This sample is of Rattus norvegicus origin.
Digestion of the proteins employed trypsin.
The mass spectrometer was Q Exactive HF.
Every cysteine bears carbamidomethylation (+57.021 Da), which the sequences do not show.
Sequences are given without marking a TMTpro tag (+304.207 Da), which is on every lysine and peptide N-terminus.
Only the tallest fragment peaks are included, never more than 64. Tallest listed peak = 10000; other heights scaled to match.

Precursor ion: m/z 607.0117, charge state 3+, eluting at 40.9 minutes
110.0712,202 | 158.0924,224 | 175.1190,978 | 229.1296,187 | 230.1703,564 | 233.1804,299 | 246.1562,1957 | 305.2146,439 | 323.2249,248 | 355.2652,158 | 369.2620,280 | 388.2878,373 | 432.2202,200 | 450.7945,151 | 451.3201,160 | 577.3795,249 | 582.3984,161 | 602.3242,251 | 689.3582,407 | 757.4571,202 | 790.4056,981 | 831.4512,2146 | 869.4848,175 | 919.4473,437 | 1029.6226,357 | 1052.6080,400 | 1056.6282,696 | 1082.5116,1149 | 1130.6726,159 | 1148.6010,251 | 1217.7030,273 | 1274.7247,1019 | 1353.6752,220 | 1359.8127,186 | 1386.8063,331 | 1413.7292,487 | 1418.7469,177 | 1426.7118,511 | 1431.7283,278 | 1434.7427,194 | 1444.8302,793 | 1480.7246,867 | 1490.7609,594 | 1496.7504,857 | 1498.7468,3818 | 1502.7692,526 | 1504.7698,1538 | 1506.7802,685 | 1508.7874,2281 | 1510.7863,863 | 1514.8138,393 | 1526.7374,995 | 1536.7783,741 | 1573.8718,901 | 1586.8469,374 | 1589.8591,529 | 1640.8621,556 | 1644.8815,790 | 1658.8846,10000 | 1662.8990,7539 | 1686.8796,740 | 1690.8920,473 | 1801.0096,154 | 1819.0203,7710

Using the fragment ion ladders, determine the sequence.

The precursor m/z of 607.0117 at charge 3+ translates to a neutral mass of 1818.013 Da.

For the y series, read from the C-terminus and start from water plus a proton (19.018):
y1 175.1190: +156.1012 = R
y2 246.1562: +71.0372 = A
y? 432.2202: +186.0640 = a gap, perhaps W, or A + D, or E + G
y? 602.3242: +170.1040 = a gap, perhaps A + V, or G + L/I
y? 689.3582: +87.0340 = S
y? 790.4056: +101.0474 = T
y? 919.4473: +129.0417 = E
y? 1082.5116: +163.0643 = Y
From the final y ion to the full peptide (MH+): 736.51 = K(+304.21) with the terminal +304.21

In the b series, reading runs from the N-terminus and begins at a proton (1.007):
b? 1029.6226: +1028.6153 = an unresolved gap
b? 1130.6726: +101.0500 = T
b? 1217.7030: +87.0304 = S
b? 1274.7247: +57.0217 = G
b? 1444.8302: +170.1055 = a gap, perhaps A + V, or G + L/I
b? 1573.8718: +129.0416 = E
From the last b ion to the whole peptide (MH+ - H2O): 227.14 = a gap, perhaps A + R, or L/I + N, or Q + V

Joining the ladders at b 1274.7247 and y 432.2202: 113.08 = L/I
Joining the ladders at b 1444.8302 and y 432.2202: 57.02 = G

This spectrum was matched to KYETSGIGEAR, which has a computed mass of 1818.013 Da. These steps cannot tell L from I.

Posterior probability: 99%
What each peak is: 175.1190 -> y1, 246.1562 -> y2, 432.2202 -> y4, 602.3242 -> y6, 689.3582 -> y7, 790.4056 -> y8, 919.4473 -> y9, 1082.5116 -> y10, 369.2620 -> b1^2, 450.7945 -> b2^2, 1029.6226 -> b3, 1130.6726 -> b4, 1217.7030 -> b5, 1274.7247 -> b6, 1444.8302 -> b8, 1573.8718 -> b9, 158.0924 -> y1-NH3, 229.1296 -> y2-NH3, 1819.0203 -> p, 305.2146 -> whole tag